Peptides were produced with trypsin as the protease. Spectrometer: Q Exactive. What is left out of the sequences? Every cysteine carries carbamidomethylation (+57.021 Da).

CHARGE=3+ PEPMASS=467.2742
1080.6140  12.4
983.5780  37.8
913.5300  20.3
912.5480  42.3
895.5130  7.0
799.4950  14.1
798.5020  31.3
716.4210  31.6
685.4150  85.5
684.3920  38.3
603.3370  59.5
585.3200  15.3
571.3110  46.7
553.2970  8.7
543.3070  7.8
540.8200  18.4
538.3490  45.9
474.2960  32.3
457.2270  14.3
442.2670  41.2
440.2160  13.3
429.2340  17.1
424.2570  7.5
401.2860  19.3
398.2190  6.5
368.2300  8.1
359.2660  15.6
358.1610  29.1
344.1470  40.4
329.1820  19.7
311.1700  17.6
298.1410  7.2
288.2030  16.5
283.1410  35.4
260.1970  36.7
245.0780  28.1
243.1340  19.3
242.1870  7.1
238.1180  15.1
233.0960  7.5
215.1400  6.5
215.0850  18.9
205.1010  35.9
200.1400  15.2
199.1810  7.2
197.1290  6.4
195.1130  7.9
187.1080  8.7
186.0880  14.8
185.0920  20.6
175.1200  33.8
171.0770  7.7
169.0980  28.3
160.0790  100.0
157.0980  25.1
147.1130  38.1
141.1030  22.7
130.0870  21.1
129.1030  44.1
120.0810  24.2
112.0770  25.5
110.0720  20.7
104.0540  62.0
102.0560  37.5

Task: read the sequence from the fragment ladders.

Neutral precursor mass: 1398.801 Da, from m/z 467.2742 at charge 3+.

y series, C-terminal end first, starting from the mass of water plus a proton (19.018):
y1 147.1130: +128.0952 = K
y2 260.1970: +113.0840 = L/I
y3 359.2660: +99.0690 = V
y4 474.2960: +115.0300 = D
y5 603.3370: +129.0410 = E
y6 716.4210: +113.0840 = L/I
Taking the last y ion from MH+ leaves 683.39 = an open gap

b series, read from the N-terminus, starting from a proton (1.007):
b2 200.1400: +199.1327 = a gap that may be A + K (this step gives no order)
b3 329.1820: +129.0420 = E
b4 442.2670: +113.0850 = L/I
b5 571.3110: +129.0440 = E
b6 684.3920: +113.0810 = L/I

So far the sequence reads [199.1327]ELELLEDVLK, with masses in place of the unread parts. L is written for L/I.

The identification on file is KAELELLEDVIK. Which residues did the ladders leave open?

- KA: calculated 199.132, observed 199.1327
Whole peptide: calculated 1398.797 Da, measured 1398.801.

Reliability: secure, 99%
Fragment annotation: immonium E at 102.06; y1-H2O at 129.10; y1-NH3 at 130.09; y1 at 147.11; b2 at 200.14; y2-H2O at 242.19; y2 at 260.20; b3-H2O at 311.17; b3 at 329.18; int. EDV at 344.15; int. LED at 358.16; y3 at 359.27; b4-H2O at 424.26; b4 at 442.27; int. LEDV at 457.23; y4 at 474.30; b5-H2O at 553.30; b5 at 571.31; y5-H2O at 585.32; y5 at 603.34; b6 at 684.39; y6 at 716.42